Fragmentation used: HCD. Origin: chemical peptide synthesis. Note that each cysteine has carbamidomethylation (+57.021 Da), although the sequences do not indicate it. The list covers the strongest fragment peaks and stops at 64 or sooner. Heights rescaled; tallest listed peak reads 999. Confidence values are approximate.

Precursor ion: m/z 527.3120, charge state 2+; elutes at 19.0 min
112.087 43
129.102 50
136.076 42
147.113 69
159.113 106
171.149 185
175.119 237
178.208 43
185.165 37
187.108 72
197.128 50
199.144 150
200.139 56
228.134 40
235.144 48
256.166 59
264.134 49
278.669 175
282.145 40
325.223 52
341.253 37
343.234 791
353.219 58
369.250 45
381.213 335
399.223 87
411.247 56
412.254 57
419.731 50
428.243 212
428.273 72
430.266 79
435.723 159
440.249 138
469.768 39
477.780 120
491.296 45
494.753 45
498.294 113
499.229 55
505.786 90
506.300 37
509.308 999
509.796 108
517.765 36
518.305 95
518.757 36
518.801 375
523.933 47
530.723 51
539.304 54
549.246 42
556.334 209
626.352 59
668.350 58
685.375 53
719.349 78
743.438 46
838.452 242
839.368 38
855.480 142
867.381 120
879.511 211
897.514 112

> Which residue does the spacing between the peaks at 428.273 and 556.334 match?
The spacing comes out at 128.061. That corresponds to glutamine (Q), residue mass 128.059.

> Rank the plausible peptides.
VVGLEQPRR
How sure: near certain

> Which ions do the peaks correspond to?
112.087 = imm. R-17, 171.149 = a2, 175.119 = y1, 199.144 = b2, 256.166 = b3, 278.669 = y4(2+), 341.253 = a4, 369.250 = b4, 399.223 = int VGLE, 411.247 = y3-17, 419.731 = y7-17(2+), 428.243 = y7(2+), 428.273 = y3, 477.780 = y8(2+), 498.294 = b5, 518.305 = p-18(2+), 518.801 = p-17(2+), 539.304 = y4-17, 556.334 = y4, 626.352 = b6, 668.350 = y5-17, 685.375 = y5, 838.452 = y7-17, 855.480 = y7, 879.511 = b8